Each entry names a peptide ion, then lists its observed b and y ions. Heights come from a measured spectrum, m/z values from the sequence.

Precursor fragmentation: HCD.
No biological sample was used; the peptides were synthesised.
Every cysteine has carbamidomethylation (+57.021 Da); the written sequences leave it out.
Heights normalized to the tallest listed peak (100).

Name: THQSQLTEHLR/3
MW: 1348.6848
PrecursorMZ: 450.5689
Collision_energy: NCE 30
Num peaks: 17
175.119 39 y1
213.135 25 y3^2
239.114 88 b2
288.203 12 y2
328.180 19 y5^2
367.172 20 b3
384.722 13 y6^2
398.701 13 b7^2
425.262 56 y3
454.204 14 b4
492.267 15 y8^2
554.305 79 y4
556.296 18 y9^2
582.263 37 b5
655.352 100 y5
695.347 14 b6
768.436 35 y6

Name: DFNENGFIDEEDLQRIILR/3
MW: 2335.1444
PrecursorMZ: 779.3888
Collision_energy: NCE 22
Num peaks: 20
263.103 55 b2
335.740 1 y5^2
377.146 27 b3
399.769 1 y6^2
456.311 3 y7^2
506.188 30 b4
513.825 3 y8^2
578.346 3 y9^2
620.231 10 b5
642.867 10 y10^2
677.253 6 b6
700.381 51 y11^2
756.923 74 y12^2
824.321 4 b7
830.457 29 y13^2
858.968 86 y14^2
915.989 100 y15^2
937.405 2 b8
980.510 51 y16^2
1037.532 78 y17^2

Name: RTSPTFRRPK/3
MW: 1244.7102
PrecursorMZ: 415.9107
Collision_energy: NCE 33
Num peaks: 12
147.113 5 y1
244.166 19 y2
258.156 13 b2
345.188 100 b3
400.267 12 y3
423.733 10 b7^2
494.788 21 y8^2
501.783 12 b8^2
543.289 23 b5
545.312 49 y9^2
550.310 10 b9^2
690.357 8 b6